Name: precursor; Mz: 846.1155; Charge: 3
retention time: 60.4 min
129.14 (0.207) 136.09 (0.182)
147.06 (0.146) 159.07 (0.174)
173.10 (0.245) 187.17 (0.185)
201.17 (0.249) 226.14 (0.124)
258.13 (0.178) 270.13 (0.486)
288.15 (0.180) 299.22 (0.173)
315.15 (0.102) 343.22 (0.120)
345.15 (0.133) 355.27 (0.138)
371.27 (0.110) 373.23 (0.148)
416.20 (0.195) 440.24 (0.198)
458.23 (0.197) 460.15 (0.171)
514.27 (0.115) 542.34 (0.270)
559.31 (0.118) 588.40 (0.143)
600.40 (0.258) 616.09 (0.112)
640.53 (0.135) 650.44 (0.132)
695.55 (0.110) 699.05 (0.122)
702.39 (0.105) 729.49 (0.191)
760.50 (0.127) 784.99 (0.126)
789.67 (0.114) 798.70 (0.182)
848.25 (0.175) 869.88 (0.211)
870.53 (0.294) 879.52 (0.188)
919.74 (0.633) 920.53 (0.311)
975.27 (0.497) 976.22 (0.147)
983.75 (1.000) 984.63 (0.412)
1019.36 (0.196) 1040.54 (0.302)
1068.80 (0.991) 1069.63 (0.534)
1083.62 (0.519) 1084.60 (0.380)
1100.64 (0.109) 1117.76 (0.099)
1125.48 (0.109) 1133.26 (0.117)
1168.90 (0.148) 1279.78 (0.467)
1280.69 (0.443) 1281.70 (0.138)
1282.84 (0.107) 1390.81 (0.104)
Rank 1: LSSIGIQVDCIQPVPKEEPSPATK [0.98]
PTMs: none
Chemical formula: C111H186N28O37S
Cleavages seen: 13 of 23
Source protein: Disks large-associated protein 4 (Dlgap4, B1AZP2)
Protein positions: 664-687
Protein's organism: Mus musculus
Explained peaks:
147.06 y1+
416.20 y4+
600.40 y6+
729.49 y7+
1083.62 y10+
1279.78 y12+
640.53 y12++
869.88 y16++
919.74 y17++
983.75 y18++
1040.54 y19++
1068.80 y20++
1125.48 y21++
1168.90 y22++
201.17 b2+
288.15 b3+
458.23 b5+
129.14 y1-H2O+
1390.81 y13-NH3+
695.55 y13-H2O++
270.13 b3-H2O+
440.24 b5-H2O+
1100.64 b21-H2O++
173.10 a2+
542.34 y10++ or y15+++
1084.60 y10+ 13C
1280.69 y12+ 13C

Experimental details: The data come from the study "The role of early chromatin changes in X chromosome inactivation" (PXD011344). The biological source of the sample is Mus musculus. The protease here was trypsin. MS2 spectra: HCD, acquired on Orbitrap Fusion. MS2 resolution: low (0.5 m/z tolerance).